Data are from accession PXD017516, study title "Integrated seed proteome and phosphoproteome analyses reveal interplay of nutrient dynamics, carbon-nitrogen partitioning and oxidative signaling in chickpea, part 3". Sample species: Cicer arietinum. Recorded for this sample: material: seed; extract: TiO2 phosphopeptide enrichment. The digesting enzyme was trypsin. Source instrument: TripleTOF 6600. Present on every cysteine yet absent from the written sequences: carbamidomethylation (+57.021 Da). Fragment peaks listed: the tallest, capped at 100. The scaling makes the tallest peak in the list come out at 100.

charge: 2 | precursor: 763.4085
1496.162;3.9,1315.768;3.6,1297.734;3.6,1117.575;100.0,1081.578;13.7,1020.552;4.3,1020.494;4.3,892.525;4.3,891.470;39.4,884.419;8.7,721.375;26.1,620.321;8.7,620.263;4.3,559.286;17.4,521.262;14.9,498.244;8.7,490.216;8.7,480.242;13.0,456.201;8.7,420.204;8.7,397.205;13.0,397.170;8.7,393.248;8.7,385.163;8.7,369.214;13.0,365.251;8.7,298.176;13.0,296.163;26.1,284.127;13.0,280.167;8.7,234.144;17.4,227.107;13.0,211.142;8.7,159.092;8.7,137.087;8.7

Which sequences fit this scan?
(pyro)-QLALPEGLTVTGESK, near certain

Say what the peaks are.
internal LP 211.14 | y2 234.14 | b3 296.16 | internal LPEG 397.21 | y4 420.20 | y5 521.26 | y11 2+ 559.29 | y6 620.32 | y7 721.38 | y9 891.47 | y11 1117.58

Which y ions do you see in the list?
y2, y4, y5, y6, y7, y9 and y11.

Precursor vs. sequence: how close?
The error is -0.7 ppm, given a calculated m/z of 763.4090.

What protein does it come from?
Acyl carrier protein (LOC101500366, A0A1S2XA51), residues 72 to 86.

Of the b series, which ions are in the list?
b3.